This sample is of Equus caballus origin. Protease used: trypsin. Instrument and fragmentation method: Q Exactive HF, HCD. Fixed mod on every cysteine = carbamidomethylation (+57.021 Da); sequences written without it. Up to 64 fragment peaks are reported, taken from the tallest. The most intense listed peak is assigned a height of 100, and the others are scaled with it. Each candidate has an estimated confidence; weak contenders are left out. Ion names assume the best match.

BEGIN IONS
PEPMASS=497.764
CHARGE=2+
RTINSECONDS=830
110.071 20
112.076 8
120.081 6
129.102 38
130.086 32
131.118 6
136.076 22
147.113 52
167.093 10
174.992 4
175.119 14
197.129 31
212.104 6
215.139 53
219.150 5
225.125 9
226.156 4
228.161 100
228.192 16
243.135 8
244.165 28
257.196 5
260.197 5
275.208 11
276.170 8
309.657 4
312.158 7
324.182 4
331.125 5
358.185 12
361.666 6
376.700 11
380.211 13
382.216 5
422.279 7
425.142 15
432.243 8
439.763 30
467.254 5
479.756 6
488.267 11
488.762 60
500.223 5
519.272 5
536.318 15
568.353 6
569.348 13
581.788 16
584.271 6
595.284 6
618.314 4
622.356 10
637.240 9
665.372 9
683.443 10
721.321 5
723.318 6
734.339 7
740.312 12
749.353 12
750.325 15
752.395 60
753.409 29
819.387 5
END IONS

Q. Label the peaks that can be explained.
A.
147.113,y1+ +K
275.208,y2+ +K
422.279,y3+ +F
536.318,y4+ +N
665.372,y5+ +E
752.395,y6+ +S
376.700,y6++
243.135,b2+ +EL
129.102,y1-H2O+
130.086,y1-NH3+
257.196,y2-H2O+
324.182,y5-H2O++
225.125,b2-H2O+
312.158,b3-H2O+
215.139,a2+
488.762,precursor-H2O++
331.125,SEN internal
120.081,immonium F

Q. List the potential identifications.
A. ELSENFKK
Estimated confidence: 99%

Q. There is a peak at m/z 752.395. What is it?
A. Peak at m/z 752.395, assigned y6+: the last 6 residues (SENFKK), charge 1+.

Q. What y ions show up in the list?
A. y1, y2, y3, y4, y5 and y6.

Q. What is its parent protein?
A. CMP-N-acetylneuraminate-beta-galactosamide-alpha-2,3-sialyltransferase 1 (ST3GAL1, F6Q8K7), residues 45 to 52.

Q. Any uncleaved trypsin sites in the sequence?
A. The number of missed sites is 1: after K7.